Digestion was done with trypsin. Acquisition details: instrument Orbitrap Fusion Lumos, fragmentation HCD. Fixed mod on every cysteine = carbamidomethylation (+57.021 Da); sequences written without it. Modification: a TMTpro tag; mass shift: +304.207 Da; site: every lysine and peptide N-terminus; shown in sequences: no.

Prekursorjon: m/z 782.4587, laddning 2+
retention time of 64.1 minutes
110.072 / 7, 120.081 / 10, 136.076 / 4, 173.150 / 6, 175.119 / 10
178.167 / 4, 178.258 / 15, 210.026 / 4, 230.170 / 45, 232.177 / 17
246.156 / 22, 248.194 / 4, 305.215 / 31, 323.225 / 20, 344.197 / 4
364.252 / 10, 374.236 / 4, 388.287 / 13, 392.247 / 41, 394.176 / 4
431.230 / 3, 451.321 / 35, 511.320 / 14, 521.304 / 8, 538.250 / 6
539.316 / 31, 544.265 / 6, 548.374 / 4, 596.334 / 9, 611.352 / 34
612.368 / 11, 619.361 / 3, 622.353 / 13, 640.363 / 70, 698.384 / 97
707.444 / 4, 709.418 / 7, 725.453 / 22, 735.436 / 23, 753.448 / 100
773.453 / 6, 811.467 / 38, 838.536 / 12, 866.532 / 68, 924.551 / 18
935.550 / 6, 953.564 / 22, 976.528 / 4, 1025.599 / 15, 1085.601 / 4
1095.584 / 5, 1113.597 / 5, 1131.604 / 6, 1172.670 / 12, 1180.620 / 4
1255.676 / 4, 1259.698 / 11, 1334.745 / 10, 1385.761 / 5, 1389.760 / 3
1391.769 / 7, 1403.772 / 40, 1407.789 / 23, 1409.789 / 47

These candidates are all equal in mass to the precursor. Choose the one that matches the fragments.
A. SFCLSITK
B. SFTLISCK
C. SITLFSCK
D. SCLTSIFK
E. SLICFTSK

Choice B, SFTLISCK. Matched ions (b and y): 6 for A, 14 for B, 8 for C, 4 for D and 4 for E.

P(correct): 99%
Ion assignments:
| m/z | ion |
|---|---|
| 753.45 | b(4) |
| 698.38 | y(3) |
| 640.36 | b(3) |
| 866.53 | b(5) |
| 392.25 | b(1) |
| 811.47 | y(4) |
| 451.32 | y(1) |
| 611.35 | y(2) |
| 305.22 | whole tag |
| 539.32 | b(2) |
| 735.44 | b(4)-H2O |
| 725.45 | a(4) |
| 953.56 | b(6) |
| 924.55 | y(5) |
| 1025.60 | y(6) |
| 511.32 | a(2) |
| 622.35 | b(3)-H2O |
| 838.54 | a(5) |
| 1172.67 | y(7) |
| 612.37 | a(3) |
| 364.25 | a(1) |
| 120.08 | immonium F |
| 521.30 | b(2)-H2O |
| 935.55 | b(6)-H2O |
| 773.45 | precursor-H2O²⁺ |
| 1113.60 | b(7) |
| 1095.58 | b(7)-H2O |
| 1085.60 | a(7) |